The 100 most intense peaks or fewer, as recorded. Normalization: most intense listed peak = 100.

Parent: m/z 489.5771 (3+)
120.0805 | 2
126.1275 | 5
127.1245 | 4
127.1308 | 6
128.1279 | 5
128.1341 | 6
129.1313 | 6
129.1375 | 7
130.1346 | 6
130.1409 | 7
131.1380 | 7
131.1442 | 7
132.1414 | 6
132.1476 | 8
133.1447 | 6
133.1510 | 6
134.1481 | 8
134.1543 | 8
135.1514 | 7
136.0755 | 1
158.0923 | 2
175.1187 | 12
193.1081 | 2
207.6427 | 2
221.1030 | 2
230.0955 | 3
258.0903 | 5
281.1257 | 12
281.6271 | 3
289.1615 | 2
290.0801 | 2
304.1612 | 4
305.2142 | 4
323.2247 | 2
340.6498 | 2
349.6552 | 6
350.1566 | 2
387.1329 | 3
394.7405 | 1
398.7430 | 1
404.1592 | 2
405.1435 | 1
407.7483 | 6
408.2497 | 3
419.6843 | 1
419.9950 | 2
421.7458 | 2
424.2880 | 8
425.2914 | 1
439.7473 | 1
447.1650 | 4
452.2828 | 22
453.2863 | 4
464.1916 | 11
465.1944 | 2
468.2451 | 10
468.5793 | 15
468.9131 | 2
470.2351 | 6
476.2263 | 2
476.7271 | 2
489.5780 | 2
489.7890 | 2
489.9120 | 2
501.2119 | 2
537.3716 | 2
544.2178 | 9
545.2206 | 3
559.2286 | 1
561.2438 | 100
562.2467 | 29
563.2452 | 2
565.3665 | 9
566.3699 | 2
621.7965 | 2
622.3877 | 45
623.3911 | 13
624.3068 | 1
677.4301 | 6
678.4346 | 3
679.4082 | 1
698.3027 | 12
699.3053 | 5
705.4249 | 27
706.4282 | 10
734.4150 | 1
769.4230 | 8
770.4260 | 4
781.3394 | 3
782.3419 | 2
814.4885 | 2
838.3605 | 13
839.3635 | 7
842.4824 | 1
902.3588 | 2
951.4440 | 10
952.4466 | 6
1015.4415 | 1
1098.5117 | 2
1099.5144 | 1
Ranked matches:
1. (+304.21)-FLGM(+15.99)HPC(+57.02)ER: secure, 99%
Formula: C57[13C]7H100N16[15N]2O17S2
Matched intensity: 90%
Backbone bonds with an ion: 8 of 8
Source protein: Coatomer subunit gamma-1 (COPG1, Q9Y678)
Position in protein: 807-815
Protein's organism: Homo sapiens
Precursor neutral mass: 1465.709 Da
Residues whose order the peaks leave open: none
Fragment assignments:
* 175.12 = y1
* 304.16 = y2
* 464.19 = y3
* 561.24 = y4
* 281.13 = y4 2+
* 698.30 = y5
* 349.66 = y5 2+
* 902.36 = y7
* 1015.44 = y8
* 452.28 = b1
* 565.37 = b2
* 622.39 = b3
* 769.42 = b4
* 158.09 = y1-NH3
* 447.17 = y3-NH3
* 544.22 = y4-NH3
* 340.65 = y5-H2O 2+
* 781.34 = y6-CH4SO
* 838.36 = y7-CH4SO
* 951.44 = y8-CH4SO
* 705.42 = b4-CH4SO
* 842.48 = b5-CH4SO
* 424.29 = a1
* 537.37 = a2
* 468.25 = parent-CH4SO 3+
* 489.58 = parent 3+
* 230.10 = int PC(+57.02)-CO
* 258.09 = int PC(+57.02)
* 290.08 = int C(+57.02)E
* 387.13 = int PC(+57.02)E
* 120.08 = immonium F
* 305.21 = whole tag
* 126.13 = tag reporter
* 127.12 = tag reporter
* 127.13 = tag reporter
* 128.13 = tag reporter
* 128.13 = tag reporter
* 129.13 = tag reporter
* 129.14 = tag reporter
* 130.13 = tag reporter
* 130.14 = tag reporter
* 131.14 = tag reporter
* 131.14 = tag reporter
* 132.14 = tag reporter
* 132.15 = tag reporter
* 133.14 = tag reporter
* 133.15 = tag reporter
* 134.15 = tag reporter
* 134.15 = tag reporter
* 135.15 = tag reporter
* 281.63 = y4 2+ isotope
* 350.16 = y5 2+ isotope
* 425.29 = a1 isotope
* 453.29 = b1 isotope
* 465.19 = y3 isotope
* 468.58 = parent-CH4SO 3+ isotope
* 468.91 = parent-CH4SO 3+ 2nd isotope
* 489.91 = parent 3+ isotope
* 545.22 = y4-NH3 isotope
* 562.25 = y4 isotope
* 563.25 = y4 2nd isotope
* 566.37 = b2 isotope
* 623.39 = b3 isotope
* 699.31 = y5 isotope
* 706.43 = b4-CH4SO isotope
* 770.43 = b4 isotope
* 782.34 = y6-CH4SO isotope
* 839.36 = y7-CH4SO isotope
* 952.45 = y8-CH4SO isotope

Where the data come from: Organism of origin: Homo sapiens. Conditions of this sample: strain: SK-N-BE(2)C; material: cells; medium: DMEM with 10% fetal bovine serum; mixed conditions: Regorafenib vs DMSO vehicle, DHODH shRNA knockdown vs LacZ control; fraction: fraction 7. Peptides were produced with trypsin as the protease. Instrument used: Orbitrap Fusion Lumos. Fragmentation used: HCD.